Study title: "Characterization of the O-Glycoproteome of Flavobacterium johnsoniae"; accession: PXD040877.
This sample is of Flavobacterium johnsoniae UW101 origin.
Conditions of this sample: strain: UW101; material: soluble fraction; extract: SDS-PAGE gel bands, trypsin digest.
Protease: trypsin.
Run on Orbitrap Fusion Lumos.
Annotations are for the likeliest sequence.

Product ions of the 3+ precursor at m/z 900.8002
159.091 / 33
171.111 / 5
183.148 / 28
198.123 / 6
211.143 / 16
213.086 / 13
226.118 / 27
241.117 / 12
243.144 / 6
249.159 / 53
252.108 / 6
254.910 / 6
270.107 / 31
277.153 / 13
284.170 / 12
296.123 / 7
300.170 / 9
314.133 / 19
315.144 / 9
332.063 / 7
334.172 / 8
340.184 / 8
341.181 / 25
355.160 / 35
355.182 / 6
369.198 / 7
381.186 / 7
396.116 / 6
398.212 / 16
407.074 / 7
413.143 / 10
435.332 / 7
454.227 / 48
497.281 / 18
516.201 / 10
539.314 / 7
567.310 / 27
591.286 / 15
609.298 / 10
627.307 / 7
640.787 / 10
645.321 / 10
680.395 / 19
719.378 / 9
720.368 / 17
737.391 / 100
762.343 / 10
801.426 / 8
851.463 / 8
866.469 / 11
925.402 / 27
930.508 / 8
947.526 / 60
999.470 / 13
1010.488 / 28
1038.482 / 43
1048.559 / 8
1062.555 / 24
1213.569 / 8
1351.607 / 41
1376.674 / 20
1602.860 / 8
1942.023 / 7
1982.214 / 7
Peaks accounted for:
* 284.170 = y2
* 398.212 = y3
* 497.281 = y4
* 737.391 = y6
* 369.198 = y6(2+)
* 947.526 = y8
* 1062.555 = y9
* 1602.860 = y13
* 851.463 = y14(2+)
* 277.153 = b2
* 334.172 = b3
* 645.321 = b6
* 999.470 = b9
* 381.186 = y3-17
* 719.378 = y6-18
* 720.368 = y6-17
* 930.508 = y8-17
* 627.307 = b6-18
* 249.159 = a2
* 171.111 = LG internal
* 183.148 = PI-28 internal
* 198.123 = PQ-28 internal
* 211.143 = PI internal
* 213.086 = PD internal
* 226.118 = PQ internal
* 241.117 = PE[+14.0157] internal
* 252.108 = NH internal
* 270.107 = GPD internal
* 300.170 = LW internal
* 315.144 = WQ internal
* 340.184 = PE[+14.0157]V internal
* 355.160 = PQE internal
* 454.227 = VPQE internal
* 567.310 = PQEVL internal
* 591.286 = PE[+14.0157]VNH internal
* 680.395 = PQEVLL internal
* 159.091 = imm W
Suggested sequence: YLGPDVPQEVLLWQDPIPE[+14.0157]VNHK (confidence 85%)
Mods: methylation on E19
Molecular formula: C126H190N30O36
Theoretical neutral mass: 2699.3959 Da
Bond coverage: 11 of 22
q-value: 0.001
From protein: Catalase-peroxidase (katG, A5FD11)
Residues: 443-465
Protein's organism: Flavobacterium johnsoniae
Measured neutral mass: 2699.379 Da